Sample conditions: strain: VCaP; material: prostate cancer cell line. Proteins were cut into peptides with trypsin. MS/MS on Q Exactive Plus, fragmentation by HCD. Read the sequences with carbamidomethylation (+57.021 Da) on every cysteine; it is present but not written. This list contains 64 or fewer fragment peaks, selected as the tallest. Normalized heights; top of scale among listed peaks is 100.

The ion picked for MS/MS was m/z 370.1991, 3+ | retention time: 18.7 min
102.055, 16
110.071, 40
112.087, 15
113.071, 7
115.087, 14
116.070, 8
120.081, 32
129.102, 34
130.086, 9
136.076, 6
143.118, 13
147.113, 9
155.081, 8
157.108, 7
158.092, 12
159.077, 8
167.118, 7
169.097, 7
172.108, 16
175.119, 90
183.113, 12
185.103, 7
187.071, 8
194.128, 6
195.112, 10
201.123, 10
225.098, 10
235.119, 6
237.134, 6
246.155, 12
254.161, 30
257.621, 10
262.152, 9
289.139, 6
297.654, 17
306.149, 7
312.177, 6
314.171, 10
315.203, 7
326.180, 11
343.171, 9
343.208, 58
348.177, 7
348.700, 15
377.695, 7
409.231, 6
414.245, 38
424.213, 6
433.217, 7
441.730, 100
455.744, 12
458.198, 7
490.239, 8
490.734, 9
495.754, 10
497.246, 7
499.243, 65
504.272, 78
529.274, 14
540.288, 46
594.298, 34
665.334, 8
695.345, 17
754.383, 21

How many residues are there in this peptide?
10 residues.

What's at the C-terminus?
R, arginine.

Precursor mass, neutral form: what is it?
Taking the proton mass 1.00728 off the m/z and then multiplying by 3 gives 1107.575 Da.

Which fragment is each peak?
[(175.119, "y1 +R"), (246.155, "y2 +A"), (343.208, "y3 +P"), (172.108, "y3++"), (414.245, "y4 +A"), (529.274, "y5 +D"), (754.383, "y7 +PQ"), (377.695, "y7++"), (455.744, "y8++ +R"), (504.272, "y9++ +P"), (695.345, "b6"), (348.177, "b6++"), (157.108, "y1-H2O"), (158.092, "y1-NH3"), (326.180, "y3-NH3"), (495.754, "y9-NH3++"), (497.246, "int(RPQD)"), (594.298, "int(PRPQD)"), (665.334, "int(PRPQDA)"), (112.087, "Imm-R-NH3")]

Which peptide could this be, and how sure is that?
TPRPQDAPAR [0.99]